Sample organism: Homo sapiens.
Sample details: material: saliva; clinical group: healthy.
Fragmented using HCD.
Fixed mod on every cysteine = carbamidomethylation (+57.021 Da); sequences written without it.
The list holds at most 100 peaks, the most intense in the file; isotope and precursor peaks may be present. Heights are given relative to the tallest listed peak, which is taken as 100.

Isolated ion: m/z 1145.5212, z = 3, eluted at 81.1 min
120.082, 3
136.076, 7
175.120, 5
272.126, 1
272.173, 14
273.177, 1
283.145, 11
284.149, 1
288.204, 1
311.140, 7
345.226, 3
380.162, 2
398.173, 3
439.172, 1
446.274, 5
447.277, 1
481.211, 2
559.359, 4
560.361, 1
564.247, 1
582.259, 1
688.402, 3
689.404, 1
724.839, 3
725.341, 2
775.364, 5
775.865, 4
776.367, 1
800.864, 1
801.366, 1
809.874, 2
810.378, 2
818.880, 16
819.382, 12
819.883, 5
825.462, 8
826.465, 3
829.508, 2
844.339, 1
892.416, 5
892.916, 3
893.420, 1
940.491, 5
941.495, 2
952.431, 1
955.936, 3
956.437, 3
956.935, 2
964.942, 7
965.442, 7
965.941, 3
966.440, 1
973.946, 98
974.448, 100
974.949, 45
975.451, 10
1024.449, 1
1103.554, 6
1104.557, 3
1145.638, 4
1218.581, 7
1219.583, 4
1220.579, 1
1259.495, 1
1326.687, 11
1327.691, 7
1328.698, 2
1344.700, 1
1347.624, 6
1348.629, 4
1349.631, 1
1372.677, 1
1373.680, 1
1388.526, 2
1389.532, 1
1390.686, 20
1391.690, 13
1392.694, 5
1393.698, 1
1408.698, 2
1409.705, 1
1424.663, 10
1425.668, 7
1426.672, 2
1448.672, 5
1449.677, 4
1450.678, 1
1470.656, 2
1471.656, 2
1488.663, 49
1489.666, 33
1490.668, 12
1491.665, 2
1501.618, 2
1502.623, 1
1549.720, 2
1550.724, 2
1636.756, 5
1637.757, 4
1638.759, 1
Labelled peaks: y1 = 175.120 | y2 = 288.204 | y3 = 345.226 | y4 = 446.274 | y5 = 559.359 | y6 = 688.402 | y7 = 825.462 | y8 = 940.491 | y9 = 1103.554 | y10 = 1218.581 | y11 = 1347.624 | y12 = 1448.672 | y12^2 = 724.839 | y13 = 1549.720 | y13^2 = 775.364 | y14 = 1636.756 | y14^2 = 818.880 | y15^2 = 892.416 | y16^2 = 973.946 | y14-H2O^2 = 809.874 | y16-H2O^2 = 964.942 | YF-CO internal = 283.145 | YF internal = 311.140 | YFS-H2O internal = 380.162 | YFS internal = 398.173 | immonium F = 120.082 | immonium Y = 136.076 | YF-CO internal isotope = 284.149 | y4 isotope = 447.277 | y5 isotope = 560.361 | y6 isotope = 689.404 | y12^2 isotope = 725.341 | y13^2 isotope = 775.865 | y13^2 2nd isotope = 776.367 | y14-H2O^2 isotope = 810.378 | y14^2 isotope = 819.382 | y14^2 2nd isotope = 819.883 | y7 isotope = 826.465 | y15^2 isotope = 892.916 | y15^2 2nd isotope = 893.420 | y8 isotope = 941.495 | y16-H2O^2 isotope = 965.442 | y16-H2O^2 2nd isotope = 965.941 | y16-H2O^2 3rd isotope = 966.440 | y16^2 isotope = 974.448 | y16^2 2nd isotope = 974.949 | y16^2 3rd isotope = 975.451 | y9 isotope = 1104.557 | y10 isotope = 1219.583 | y10 2nd isotope = 1220.579 | y11 isotope = 1348.629 | y11 2nd isotope = 1349.631 | y12 isotope = 1449.677 | y12 2nd isotope = 1450.678 | y13 isotope = 1550.724 | y14 isotope = 1637.757 | y14 2nd isotope = 1638.759
Suggested sequence: [Carbamyl]-GPTWAGKMYGPGGGKYFSTTEDYDHEITGLR
Probability: 85%
Modifications: carbamylation on the N-terminus; Share of listed intensity explained: 67%; Bond coverage: 16 of 30